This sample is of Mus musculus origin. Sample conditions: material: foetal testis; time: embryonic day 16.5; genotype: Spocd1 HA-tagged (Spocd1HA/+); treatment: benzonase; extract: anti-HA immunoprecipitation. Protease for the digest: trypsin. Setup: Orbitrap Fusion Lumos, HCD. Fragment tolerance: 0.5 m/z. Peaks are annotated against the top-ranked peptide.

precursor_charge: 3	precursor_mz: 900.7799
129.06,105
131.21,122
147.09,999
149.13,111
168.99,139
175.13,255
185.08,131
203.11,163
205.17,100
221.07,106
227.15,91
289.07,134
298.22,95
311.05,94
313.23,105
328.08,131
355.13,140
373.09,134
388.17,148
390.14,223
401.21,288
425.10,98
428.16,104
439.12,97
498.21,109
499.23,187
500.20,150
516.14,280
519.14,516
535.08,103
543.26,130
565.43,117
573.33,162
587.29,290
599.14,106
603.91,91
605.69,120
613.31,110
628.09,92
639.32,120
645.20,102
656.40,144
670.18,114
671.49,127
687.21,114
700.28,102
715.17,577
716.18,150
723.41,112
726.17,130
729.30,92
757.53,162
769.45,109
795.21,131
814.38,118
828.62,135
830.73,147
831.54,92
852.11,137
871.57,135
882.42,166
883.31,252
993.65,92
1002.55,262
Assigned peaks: y1+ 175.13, y2+ 289.07, b3-NH3+ 373.09, y3+ 388.17, b3+ 390.14, y4-H2O+ 498.21, y4-NH3+ 499.23, y4+ 516.14, b4+ 519.14, y5+ 587.29, b5-NH3+ 599.14, y6+ 700.28, b6+ 715.17, b6+ iso1 716.18, b13++ 729.30, y7+ 814.38, y18++ 993.65, y9+ 1002.55
Sequence: M[Oxidation]NQEPVPETSQLSQLTSNLAQVNR
Probability: 0.90
Modified residues: oxidation on M1; Formula: C111H186N34O42S; Mass error: -0.2 ppm; Backbone bonds with an ion: 12 of 23; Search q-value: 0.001; Protein: Zinc finger and BTB domain containing 2 (Zbtb2, Q3V3W4); Protein positions: 166-189